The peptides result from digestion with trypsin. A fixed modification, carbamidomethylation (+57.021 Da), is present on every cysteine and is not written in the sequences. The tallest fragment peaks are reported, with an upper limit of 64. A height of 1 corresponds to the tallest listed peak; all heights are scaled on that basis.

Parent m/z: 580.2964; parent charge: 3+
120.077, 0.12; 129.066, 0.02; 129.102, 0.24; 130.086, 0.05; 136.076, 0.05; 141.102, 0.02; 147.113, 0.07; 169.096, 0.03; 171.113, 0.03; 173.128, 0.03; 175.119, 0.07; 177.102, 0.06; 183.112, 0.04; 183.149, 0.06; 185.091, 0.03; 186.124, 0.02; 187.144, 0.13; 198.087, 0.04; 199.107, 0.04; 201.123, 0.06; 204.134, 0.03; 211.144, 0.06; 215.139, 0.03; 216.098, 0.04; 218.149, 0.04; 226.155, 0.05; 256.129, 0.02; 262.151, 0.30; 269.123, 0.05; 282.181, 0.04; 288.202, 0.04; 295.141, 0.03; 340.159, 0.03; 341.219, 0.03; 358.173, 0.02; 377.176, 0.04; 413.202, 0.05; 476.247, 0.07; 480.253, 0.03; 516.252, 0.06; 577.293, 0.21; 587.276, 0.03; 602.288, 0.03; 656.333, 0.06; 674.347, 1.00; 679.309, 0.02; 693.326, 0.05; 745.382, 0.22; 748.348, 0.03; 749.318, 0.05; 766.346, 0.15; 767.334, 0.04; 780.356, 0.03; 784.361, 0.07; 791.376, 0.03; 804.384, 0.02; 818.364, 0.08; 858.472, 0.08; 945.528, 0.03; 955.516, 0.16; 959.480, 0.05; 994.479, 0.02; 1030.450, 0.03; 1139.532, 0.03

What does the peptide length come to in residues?
19 residues long.

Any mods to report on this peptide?
No reportable modification.

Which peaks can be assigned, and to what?
175.119 = y(1) +R | 262.151 = y(2) +S | 377.176 = y(3) +D | 476.247 = y(4) +V | 577.293 = y(5) +T | 674.347 = y(6) +P | 745.382 = y(7) +A | 858.472 = y(8) +L | 955.516 = y(9) +P | 129.066 = b(2) +GA | 216.098 = b(3) +S | 358.173 = b(5) +AA | 784.361 = b(10) | 656.333 = y(6)-H2O | 198.087 = b(3)-H2O | 269.123 = b(4)-H2O | 340.159 = b(5)-H2O | 679.309 = b(9)-H2O | 766.346 = b(10)-H2O | 767.334 = b(10)-NH3 | 141.102 = internal PA-CO | 169.096 = internal PA | 171.113 = internal PT-CO | 173.128 = internal TV-CO | 183.112 = internal TV-H2O | 183.149 = internal PL-CO | 185.091 = internal SP | 199.107 = internal PT | 201.123 = internal TV | 211.144 = internal PL | 256.129 = internal PAS | 282.181 = internal PLA | 413.202 = internal PTVD

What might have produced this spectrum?
GASAANGPASPLAPTVDSR
Probability: 99%

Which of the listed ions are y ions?
y1, y2, y3, y4, y5, y6, y7, y8 and y9.

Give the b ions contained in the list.
b2, b3, b5 and b10.